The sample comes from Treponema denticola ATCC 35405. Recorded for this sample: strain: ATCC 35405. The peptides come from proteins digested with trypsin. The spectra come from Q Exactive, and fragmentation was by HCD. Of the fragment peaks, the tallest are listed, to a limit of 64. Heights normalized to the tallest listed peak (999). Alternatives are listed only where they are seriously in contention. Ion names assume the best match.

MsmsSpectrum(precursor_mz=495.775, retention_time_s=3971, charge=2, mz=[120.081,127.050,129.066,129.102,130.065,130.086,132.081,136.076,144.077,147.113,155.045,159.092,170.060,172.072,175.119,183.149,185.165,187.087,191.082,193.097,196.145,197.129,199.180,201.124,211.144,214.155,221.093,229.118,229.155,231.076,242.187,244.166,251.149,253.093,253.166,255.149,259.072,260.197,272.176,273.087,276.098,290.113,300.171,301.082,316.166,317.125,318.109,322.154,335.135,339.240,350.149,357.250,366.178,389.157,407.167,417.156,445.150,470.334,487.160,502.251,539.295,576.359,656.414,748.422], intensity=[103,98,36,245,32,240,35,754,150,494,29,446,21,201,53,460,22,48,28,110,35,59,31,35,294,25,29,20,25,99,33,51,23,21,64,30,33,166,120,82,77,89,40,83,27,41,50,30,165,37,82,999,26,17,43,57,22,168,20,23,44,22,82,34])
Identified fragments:
* 147.113 = y1 +K
* 260.197 = y2 +I
* 357.250 = y3 +P
* 470.334 = y4 +I
* 656.414 = y5 +W
* 172.072 = b2 +NG
* 335.135 = b3 +Y
* 129.102 = y1-H2O
* 130.086 = y1-NH3
* 242.187 = y2-H2O
* 339.240 = y3-H2O
* 155.045 = b2-NH3
* 317.125 = b3-H2O
* 318.109 = b3-NH3
* 144.077 = a2
* 183.149 = int IP-CO
* 193.097 = int GY-CO
* 211.144 = int IP
* 221.093 = int GY
* 272.176 = int WI-CO
* 300.171 = int WI
* 322.154 = int YW-CO
* 350.149 = int YW
* 136.076 = immonium Y
* 159.092 = immonium W
Potential peptides:
1. NGYWIPIK [very strong, 99%]
Formula: C49H71N11O11; Monoisotopic mass: 989.5335 Da; Explained intensity: 76%; Measured neutral mass: 989.535 Da; Order taken from the database: N1-G2